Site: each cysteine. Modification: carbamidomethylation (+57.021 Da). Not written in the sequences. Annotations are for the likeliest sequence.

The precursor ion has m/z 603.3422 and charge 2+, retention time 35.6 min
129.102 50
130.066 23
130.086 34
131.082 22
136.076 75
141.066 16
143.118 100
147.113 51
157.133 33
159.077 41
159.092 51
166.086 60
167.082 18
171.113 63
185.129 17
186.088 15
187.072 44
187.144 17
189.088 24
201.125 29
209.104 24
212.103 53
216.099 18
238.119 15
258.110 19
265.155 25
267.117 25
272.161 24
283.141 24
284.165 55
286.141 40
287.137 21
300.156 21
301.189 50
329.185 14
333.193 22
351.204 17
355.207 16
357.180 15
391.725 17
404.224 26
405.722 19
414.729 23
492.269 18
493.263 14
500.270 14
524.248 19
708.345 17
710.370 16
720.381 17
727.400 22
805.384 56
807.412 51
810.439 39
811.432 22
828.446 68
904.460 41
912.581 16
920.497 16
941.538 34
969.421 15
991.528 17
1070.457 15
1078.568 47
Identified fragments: y1 166.09, y2 265.16, b4 500.27, b6 727.40, b7 828.45, b7^2 414.73, b8 941.54, b6-NH3 710.37, b7-H2O 810.44, b7-NH3 811.43, b7-H2O^2 405.72
Top hit: KIEEINTLVF 0.99
Formula: C56H92N12O17 | Precursor mass error: -0.4 ppm | Explained intensity: 18% | Bonds covered: 5 of 9 | Specificity: one end was not made by the enzyme

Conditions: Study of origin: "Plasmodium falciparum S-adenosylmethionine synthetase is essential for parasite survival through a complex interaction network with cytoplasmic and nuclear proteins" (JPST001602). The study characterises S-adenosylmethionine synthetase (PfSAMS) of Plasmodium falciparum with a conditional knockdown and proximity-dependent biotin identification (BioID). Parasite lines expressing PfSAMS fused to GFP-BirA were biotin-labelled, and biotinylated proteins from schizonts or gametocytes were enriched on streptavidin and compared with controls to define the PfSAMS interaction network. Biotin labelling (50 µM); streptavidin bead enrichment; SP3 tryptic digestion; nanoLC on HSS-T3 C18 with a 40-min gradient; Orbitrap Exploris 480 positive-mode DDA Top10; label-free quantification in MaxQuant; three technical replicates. Experimental condition: organism: Plasmodium falciparum; strain: NF54; extract: streptavidin pull-down of biotinylated proteins; method: nanoLC-MS/MS Orbitrap Exploris 480 DDA positive mode. Peptides were generated by digestion with trypsin. The technique used to fragment the peptides was HCD.